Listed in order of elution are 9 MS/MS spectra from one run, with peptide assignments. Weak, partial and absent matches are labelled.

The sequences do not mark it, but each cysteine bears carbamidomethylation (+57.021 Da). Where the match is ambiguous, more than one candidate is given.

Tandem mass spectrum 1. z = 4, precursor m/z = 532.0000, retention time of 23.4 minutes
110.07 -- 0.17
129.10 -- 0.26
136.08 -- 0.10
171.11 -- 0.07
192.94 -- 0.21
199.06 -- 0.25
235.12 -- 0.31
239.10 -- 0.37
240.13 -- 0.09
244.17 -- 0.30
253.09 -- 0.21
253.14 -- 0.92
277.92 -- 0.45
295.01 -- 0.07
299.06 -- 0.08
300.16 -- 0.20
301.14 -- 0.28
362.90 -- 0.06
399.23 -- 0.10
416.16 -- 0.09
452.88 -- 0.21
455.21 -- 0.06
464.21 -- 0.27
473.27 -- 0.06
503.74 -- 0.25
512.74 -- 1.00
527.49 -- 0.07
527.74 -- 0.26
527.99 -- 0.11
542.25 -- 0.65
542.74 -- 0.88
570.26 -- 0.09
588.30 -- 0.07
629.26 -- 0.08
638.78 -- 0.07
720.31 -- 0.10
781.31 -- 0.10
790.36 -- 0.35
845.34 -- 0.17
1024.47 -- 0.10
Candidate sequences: {"QKSEGGVYHDPHSDDGTAPK": "90%"}
Explained peaks: 110.07 [H immonium] | 129.10 [y1-H2O+] | 136.08 [Y immonium] | 235.12 [int. PH] | 240.13 [b2-NH3+] | 244.17 [y2+] | 253.09 [int. HD] | 399.23 [y4-NH3+] | 416.16 [int. YHD] | 455.21 [y9-H2O++] | 464.21 [y9++] | 473.27 [y5+] | 503.74 [y10-H2O++] | 512.74 [y10++] | 527.49 [precursor-H2O++++] | 527.74 [precursor-NH3++++] | 527.99 [precursor-NH3++++ M+1] | 542.25 [b10-H2O++] | 542.74 [b10-NH3++] | 570.26 [y11++] | 588.30 [y6+] | 638.78 [y12++] | 720.31 [y13++] | 790.36 [y8+] | 1024.47 [y10+]

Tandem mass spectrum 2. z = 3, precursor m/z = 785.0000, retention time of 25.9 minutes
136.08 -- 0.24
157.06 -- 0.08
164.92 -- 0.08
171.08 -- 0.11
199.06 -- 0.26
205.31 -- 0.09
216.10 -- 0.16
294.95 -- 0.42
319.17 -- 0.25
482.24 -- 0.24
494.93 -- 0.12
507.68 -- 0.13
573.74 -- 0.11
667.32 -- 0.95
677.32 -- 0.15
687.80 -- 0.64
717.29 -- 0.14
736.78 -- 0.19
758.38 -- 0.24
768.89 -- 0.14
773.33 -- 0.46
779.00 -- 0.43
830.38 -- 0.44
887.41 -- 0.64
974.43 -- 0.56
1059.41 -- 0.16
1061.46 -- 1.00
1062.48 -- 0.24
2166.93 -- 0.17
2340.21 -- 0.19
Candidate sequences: {"QSSYGQHGSGSSQSSGYGQYGSR as its M+1 isotope": "80%"}
Explained peaks: 136.08 [Y immonium] | 216.10 [b2+] | 319.17 [y3+] | 482.24 [y4+] | 667.32 [y6+] | 779.00 [precursor-NH3+++] | 830.38 [y7+] | 887.41 [y8+] | 974.43 [y9+] | 1059.41 [b11-NH3+] | 1061.46 [y10+]

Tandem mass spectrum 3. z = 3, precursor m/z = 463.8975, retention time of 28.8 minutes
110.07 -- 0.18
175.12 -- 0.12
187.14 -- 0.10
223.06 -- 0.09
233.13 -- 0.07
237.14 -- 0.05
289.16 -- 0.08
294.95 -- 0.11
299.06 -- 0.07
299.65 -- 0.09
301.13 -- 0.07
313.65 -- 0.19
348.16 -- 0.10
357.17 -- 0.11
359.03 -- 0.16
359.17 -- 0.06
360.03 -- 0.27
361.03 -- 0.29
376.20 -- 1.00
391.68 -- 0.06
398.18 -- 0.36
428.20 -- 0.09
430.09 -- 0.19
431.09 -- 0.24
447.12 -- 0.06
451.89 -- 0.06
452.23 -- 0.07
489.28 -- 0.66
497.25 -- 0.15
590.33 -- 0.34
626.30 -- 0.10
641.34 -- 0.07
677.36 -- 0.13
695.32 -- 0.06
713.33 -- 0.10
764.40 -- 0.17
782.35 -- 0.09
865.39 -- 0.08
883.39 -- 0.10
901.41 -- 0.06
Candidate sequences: {"PYHVESSTLSNR": "99%"}
Explained peaks: 110.07 [H immonium] | 175.12 [y1+] | 233.13 [a2+] | 237.14 [int. HV] | 289.16 [y2+] | 301.13 [int. YH] | 313.65 [b5++] | 348.16 [b6-H2O++] | 357.17 [b6++] | 359.17 [y3-NH3+] | 376.20 [y3+] | 391.68 [b7-H2O++] | 398.18 [b3+] | 489.28 [y4+] | 497.25 [b4+] | 590.33 [y5+] | 626.30 [b5+] | 677.36 [y6+] | 695.32 [b6-H2O+] | 713.33 [b6+] | 764.40 [y7+] | 782.35 [b7-H2O+] | 883.39 [b8-H2O+] | 901.41 [b8+]

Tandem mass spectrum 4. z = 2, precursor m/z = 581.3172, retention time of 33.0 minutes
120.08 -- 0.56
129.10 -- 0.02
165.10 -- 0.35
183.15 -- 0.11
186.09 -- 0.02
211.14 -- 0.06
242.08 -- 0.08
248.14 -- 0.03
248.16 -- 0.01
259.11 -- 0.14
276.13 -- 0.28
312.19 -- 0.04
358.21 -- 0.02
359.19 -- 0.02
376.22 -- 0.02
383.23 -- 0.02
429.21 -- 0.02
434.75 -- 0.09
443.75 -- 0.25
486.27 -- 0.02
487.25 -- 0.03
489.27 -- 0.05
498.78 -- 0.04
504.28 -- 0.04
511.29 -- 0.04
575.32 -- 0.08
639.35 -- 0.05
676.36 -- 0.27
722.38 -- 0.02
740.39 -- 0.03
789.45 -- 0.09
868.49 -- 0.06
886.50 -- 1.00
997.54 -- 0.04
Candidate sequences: {"FQPLTAQQTK": "99%"}
Explained peaks: 120.08 [F immonium] | 129.10 [y1-H2O+] | 183.15 [int. PL-CO] | 211.14 [int. PL] | 248.14 [a2+] | 248.16 [y2+] | 259.11 [b2-NH3+] | 276.13 [b2+] | 312.19 [int. PLT] | 358.21 [y3-H2O+] | 359.19 [y3-NH3+] | 376.22 [y3+] | 383.23 [int. PLTA] | 429.21 [int. TAQQ] | 434.75 [y8-H2O++] | 443.75 [y8++] | 486.27 [b4+] | 487.25 [y4-NH3+] | 498.78 [y9-H2O++] | 504.28 [y4+] | 511.29 [int. PLTAQ] | 575.32 [y5+] | 639.35 [int. PLTAQQ] | 676.36 [y6+] | 789.45 [y7+] | 868.49 [y8-H2O+] | 886.50 [y8+] | 997.54 [y9-NH3+]

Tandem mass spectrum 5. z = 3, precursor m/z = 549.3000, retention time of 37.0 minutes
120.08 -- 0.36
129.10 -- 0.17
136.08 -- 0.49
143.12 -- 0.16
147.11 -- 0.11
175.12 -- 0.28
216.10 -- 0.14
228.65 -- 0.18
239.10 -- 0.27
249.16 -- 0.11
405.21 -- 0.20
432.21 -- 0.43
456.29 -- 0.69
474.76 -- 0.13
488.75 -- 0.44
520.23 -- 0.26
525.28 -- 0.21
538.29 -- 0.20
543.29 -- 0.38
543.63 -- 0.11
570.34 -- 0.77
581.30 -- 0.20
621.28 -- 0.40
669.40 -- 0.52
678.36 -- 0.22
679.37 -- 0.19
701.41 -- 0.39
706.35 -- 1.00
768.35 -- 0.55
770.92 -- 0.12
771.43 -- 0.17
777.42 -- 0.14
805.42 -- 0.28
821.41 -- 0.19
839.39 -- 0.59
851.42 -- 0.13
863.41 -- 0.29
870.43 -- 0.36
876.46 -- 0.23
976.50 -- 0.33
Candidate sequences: {"NEHRPASALVNPLAR as its M+1 isotope": "90%"}
Explained peaks: 175.12 [y1+] | 216.10 [a2+] | 228.65 [y4++] | 432.21 [b8++] | 456.29 [y4+] | 488.75 [b9++] | 538.29 [b10++] | 543.29 [precursor-NH3+++] | 570.34 [y5+] | 669.40 [y6+] | 701.41 [y13++] | 863.41 [b8+] | 976.50 [b9+]

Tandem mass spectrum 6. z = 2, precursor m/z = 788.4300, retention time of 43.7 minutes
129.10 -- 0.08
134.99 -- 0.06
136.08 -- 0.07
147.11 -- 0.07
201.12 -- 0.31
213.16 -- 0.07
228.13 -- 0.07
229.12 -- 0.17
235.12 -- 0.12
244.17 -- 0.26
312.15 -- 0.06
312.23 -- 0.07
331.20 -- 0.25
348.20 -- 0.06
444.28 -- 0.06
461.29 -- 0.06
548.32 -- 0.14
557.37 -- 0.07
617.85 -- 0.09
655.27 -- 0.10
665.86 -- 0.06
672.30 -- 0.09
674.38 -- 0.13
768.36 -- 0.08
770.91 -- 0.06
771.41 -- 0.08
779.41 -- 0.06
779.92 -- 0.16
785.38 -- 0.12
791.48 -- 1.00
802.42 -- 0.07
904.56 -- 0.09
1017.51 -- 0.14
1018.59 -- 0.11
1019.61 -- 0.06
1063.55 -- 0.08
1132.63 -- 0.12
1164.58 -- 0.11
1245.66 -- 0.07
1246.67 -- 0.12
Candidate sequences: {"DLTNNNIPHLLSPK": "99%"}
Explained peaks: 129.10 [y1-H2O+] | 147.11 [y1+] | 201.12 [a2+] | 228.13 [int. NI] | 229.12 [b2+] | 235.12 [int. PH] | 244.17 [y2+] | 312.15 [b3-H2O+] | 331.20 [y3+] | 348.20 [int. IPH] | 444.28 [y4+] | 461.29 [int. IPHL] | 548.32 [int. PHLLS] | 557.37 [y5+] | 655.27 [b6-NH3+] | 665.86 [y12-NH3++] | 672.30 [b6+] | 674.38 [y12++] | 768.36 [b7-NH3+] | 779.41 [precursor-H2O++] | 779.92 [precursor-NH3++] | 785.38 [b7+] | 791.48 [y7+] | 904.56 [y8+] | 1245.66 [b11+]

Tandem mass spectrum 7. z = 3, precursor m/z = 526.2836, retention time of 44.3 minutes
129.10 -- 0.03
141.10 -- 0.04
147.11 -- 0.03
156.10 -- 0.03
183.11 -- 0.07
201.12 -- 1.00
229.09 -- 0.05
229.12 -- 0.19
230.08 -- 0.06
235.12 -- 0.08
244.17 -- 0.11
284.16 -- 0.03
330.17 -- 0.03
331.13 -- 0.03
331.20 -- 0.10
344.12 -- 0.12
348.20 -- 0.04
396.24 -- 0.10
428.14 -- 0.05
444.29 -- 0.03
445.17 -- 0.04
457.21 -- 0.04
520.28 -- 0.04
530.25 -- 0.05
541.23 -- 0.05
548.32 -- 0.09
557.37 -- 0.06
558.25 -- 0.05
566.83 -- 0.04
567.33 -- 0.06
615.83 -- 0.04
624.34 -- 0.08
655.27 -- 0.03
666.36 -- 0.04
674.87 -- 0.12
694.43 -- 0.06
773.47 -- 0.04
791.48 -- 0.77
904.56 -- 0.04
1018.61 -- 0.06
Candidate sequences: {"DLTN[+0.9840]NNIPHLLSPK": "45%", "DLTNN[+0.9840]NIPHLLSPK": "40%", "DLTNNN[+0.9840]IPHLLSPK": "10%"}
Explained peaks for the first candidate: 129.10 [y1-H2O+] | 147.11 [y1+] | 201.12 [a2+] | 229.09 [int. NN] | 229.12 [b2+] | 230.08 [int. N[+0.9840]N] | 235.12 [int. PH] | 244.17 [y2+] | 330.17 [b3+] | 331.13 [int. TN[+0.9840]N] | 331.20 [y3+] | 344.12 [int. N[+0.9840]NN] | 348.20 [int. IPH] | 396.24 [y7++] | 445.17 [int. TN[+0.9840]NN] | 457.21 [int. N[+0.9840]NNI] | 520.28 [precursor-H2O+++] | 541.23 [b5-H2O+] | 548.32 [int. PHLLS] | 557.37 [y5+] | 566.83 [y10++] | 615.83 [y11-NH3++] | 624.34 [y11++] | 655.27 [b6-H2O+] | 666.36 [y12-NH3++] | 674.87 [y12++] | 694.43 [y6+] | 773.47 [y7-H2O+] | 791.48 [y7+] | 904.56 [y8+] | 1018.61 [y9+]

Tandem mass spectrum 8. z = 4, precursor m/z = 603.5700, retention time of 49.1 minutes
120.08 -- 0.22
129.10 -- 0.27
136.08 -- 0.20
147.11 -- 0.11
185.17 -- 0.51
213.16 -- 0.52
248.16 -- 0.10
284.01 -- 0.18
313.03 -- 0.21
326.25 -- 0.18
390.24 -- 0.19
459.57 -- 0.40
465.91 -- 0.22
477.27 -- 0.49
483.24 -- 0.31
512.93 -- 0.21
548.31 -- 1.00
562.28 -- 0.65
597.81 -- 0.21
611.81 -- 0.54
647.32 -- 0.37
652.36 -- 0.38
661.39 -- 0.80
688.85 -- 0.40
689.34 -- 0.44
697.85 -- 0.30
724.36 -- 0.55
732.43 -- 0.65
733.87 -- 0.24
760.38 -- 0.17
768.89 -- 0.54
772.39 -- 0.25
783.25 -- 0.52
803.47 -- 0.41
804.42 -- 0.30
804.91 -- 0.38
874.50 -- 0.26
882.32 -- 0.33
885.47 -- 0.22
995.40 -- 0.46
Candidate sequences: {"KVEHEISEGNVATAAAAALASAATK as its M+1 isotope": "90%"}
Explained peaks: 129.10 [y1-H2O+] | 147.11 [y1+] | 248.16 [y2+] | 390.24 [y4+] | 477.27 [y5+] | 512.93 [b15+++] | 548.31 [y6+] | 562.28 [b10++] | 611.81 [b11++] | 647.32 [b12++] | 661.39 [y7+] | 688.85 [b13-H2O++] | 689.34 [b13-NH3++] | 697.85 [b13++] | 724.36 [b14-H2O++] | 732.43 [y8+] | 760.38 [b15-NH3++] | 768.89 [b15++] | 803.47 [y9+] | 874.50 [y10+]

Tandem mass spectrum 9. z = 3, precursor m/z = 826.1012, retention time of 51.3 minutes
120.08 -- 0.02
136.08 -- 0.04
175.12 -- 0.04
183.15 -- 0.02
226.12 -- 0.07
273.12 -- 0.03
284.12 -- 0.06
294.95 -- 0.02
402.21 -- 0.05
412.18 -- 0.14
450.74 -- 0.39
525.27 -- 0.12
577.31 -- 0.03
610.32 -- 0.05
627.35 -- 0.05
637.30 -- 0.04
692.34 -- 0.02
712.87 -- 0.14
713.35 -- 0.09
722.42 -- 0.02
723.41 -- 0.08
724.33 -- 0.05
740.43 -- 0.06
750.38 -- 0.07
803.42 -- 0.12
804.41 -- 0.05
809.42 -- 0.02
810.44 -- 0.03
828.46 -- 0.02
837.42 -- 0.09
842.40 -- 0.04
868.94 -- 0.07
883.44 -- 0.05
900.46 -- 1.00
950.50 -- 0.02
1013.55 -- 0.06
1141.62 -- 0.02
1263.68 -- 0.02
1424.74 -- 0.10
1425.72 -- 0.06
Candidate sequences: {"ANSLQLLSPQPGEQLPPEMTVAR": "90%"}
Explained peaks: 175.12 [y1+] | 226.12 [int. PQ] | 273.12 [b3+] | 284.12 [int. PGE] | 402.21 [y7++] | 412.18 [int. QPGE] | 450.74 [y8++] | 525.27 [int. PGEQL] | 577.31 [y5+] | 610.32 [b6-NH3+] | 627.35 [b6+] | 637.30 [int. PQPGEQ] | 712.87 [y13++] | 722.42 [b7-H2O+] | 723.41 [b7-NH3+] | 740.43 [b7+] | 803.42 [y7+] | 810.44 [b8-NH3+] | 868.94 [y16++] | 883.44 [y8-NH3+] | 900.46 [y8+] | 1013.55 [y9+] | 1424.74 [y13+]

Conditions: Material from Homo sapiens was analysed. Protease used: trypsin. The technique used to fragment the peptides was HCD.